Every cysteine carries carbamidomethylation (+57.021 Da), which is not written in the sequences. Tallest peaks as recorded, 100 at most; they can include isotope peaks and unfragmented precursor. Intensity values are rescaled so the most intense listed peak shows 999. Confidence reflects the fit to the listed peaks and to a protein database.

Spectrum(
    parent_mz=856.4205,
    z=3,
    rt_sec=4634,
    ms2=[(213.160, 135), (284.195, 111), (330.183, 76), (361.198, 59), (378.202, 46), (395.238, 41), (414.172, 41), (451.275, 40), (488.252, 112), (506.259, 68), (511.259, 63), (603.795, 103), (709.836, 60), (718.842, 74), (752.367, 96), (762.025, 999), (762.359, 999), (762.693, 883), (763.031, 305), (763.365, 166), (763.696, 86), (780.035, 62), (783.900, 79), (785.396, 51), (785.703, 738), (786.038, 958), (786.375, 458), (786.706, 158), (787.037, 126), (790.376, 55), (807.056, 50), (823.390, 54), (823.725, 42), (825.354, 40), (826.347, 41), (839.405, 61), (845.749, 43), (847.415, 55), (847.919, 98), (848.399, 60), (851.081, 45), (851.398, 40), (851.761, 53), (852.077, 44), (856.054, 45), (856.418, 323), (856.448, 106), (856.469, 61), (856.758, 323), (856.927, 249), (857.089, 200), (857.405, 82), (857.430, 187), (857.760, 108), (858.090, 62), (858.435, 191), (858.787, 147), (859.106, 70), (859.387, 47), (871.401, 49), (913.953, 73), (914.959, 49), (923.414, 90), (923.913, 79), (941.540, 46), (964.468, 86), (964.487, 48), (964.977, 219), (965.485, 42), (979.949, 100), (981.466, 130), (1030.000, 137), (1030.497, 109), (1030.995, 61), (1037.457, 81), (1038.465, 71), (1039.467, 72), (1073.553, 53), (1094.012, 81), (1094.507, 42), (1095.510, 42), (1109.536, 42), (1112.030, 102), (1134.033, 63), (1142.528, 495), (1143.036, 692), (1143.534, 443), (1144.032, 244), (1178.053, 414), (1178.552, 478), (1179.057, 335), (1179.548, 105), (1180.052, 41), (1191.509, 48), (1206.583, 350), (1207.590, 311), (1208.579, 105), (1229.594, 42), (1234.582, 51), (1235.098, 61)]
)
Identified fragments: 825.354 is y8; 923.414 is y16++; 979.949 is y17++; 1037.457 is y18++; 1094.012 is y19++; 1142.528 is y20++; 762.025 is y20+++; 1178.053 is y21++; 785.703 is y21+++; 1234.582 is y22++; 213.160 is b2; 284.195 is b3; 1134.033 is y20-NH3++; 856.418 is prec+++; 762.359 is y20+++ iso1; 762.693 is y20+++ iso2; 763.031 is y20+++ iso3; 786.038 is y21+++ iso1; 786.375 is y21+++ iso2; 786.706 is y21+++ iso3; 856.758 is prec+++ iso1; 857.089 is prec+++ iso2; 857.430 is prec+++ iso3; 923.913 is y16++ iso1; 1094.507 is y19++ iso1; 1143.036 is y20++ iso1; 1143.534 is y20++ iso2; 1144.032 is y20++ iso3; 1178.552 is y21++ iso1; 1179.057 is y21++ iso2
Sequences that fit:
#1 VLAPLDIEFEHIIHDCGSTDGTK (0.99)
Modified residues: only the fixed ones; Molecular formula: C112H175N29O38S; Theoretical neutral mass: 2566.2374 Da; Cleavages seen: 8 of 22; Order not fixed by the main ion series: E8-D15, C16-K23

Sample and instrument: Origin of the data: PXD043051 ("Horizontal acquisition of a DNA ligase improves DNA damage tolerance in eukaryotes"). Organism of origin: Adineta vaga. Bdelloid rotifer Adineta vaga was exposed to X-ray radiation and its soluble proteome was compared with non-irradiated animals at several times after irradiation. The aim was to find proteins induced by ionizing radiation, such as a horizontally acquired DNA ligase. Sample details: material: whole animal soluble protein extract. Enzyme used for proteolysis: trypsin. Spectra from timsTOF Pro.